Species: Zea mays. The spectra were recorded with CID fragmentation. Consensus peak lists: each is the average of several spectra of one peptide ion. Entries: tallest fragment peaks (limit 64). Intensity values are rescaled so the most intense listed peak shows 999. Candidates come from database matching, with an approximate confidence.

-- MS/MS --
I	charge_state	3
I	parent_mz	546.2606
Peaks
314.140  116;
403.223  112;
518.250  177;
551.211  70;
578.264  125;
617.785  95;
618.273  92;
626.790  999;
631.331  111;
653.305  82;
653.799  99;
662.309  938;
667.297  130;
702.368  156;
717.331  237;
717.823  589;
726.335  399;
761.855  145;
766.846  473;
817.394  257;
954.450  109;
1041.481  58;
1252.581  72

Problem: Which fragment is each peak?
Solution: y11(2+) 626.79, y12(2+) 662.31, y13-NH3(2+) 717.82, y13(2+) 726.34, y7 817.39, y13-H2O(2+) 717.33, y4 518.25, y6 702.37, y14(2+) 761.86, b13(2+) 667.30, y10(2+) 578.26, b3 314.14, y3 403.22, y5 631.33, y8 954.45, y12-NH3(2+) 653.80, y11-NH3(2+) 618.27, y12-H2O(2+) 653.31, y11 1252.58, int. PNSHD 551.21, y9 1041.48

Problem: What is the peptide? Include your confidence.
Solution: NAQAPNSHDAIDVER
Confidence in the match: 99%
Alternatives: nothing close

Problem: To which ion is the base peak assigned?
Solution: You are looking at y11(2+) at m/z 626.790, which corresponds to the last 11 residues (PNSHDAIDVER), charge 2+.

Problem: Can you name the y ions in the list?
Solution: y3, y4, y5, y6, y7, y8, y9, y10, y11, y12, y13 and y14.

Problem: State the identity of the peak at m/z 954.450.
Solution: The m/z 954.450 peak is y8, meaning the last 8 residues (HDAIDVER), charge 1+.

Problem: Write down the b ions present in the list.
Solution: b3 and b13.